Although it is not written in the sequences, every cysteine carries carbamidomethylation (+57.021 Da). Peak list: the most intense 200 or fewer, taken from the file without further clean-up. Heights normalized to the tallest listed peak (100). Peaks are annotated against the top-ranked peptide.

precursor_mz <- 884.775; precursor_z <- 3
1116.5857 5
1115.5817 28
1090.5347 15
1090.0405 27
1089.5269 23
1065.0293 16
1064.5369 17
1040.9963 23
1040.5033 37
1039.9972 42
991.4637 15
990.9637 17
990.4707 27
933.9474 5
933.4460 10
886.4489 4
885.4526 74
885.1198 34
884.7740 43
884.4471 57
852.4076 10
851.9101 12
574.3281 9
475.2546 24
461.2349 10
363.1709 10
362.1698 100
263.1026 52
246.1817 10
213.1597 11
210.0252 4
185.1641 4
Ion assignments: 185.16 -> int. VI-28, 213.16 -> int. VI, 246.18 -> y2, 263.10 -> b2, 362.17 -> b3, 363.17 -> b3 M+1, 475.25 -> b4, 574.33 -> b5, 851.91 -> y17(2+), 852.41 -> y17(2+) M+1, 884.77 -> p(3+), 933.45 -> y18(2+), 933.95 -> y18(2+) M+1, 990.47 -> y19(2+), 990.96 -> y19(2+) M+1, 991.46 -> y19(2+) M+2, 1040.00 -> y20(2+), 1040.50 -> y20(2+) M+1, 1041.00 -> y20(2+) M+2, 1089.53 -> y21(2+), 1115.58 -> y11, 1116.59 -> y11 M+1
First choice: FDVIVVNYANGDMVGHTGVFEAAVK, probability 0.90
Precursor neutral mass: 2651.303 Da
Order taken from the database: F1-D2, A9-V14, G15-A23, V24-K25

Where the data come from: Biological source: Pseudomonas putida KT2440. Sample conditions: strain: PaW85 (KT2440 isogenic); material: whole cells; genotype: truA deletion; medium: M9 glucose + casamino acids; time: mid-log phase. Digest: trypsin. Instrument used: LTQ Orbitrap XL.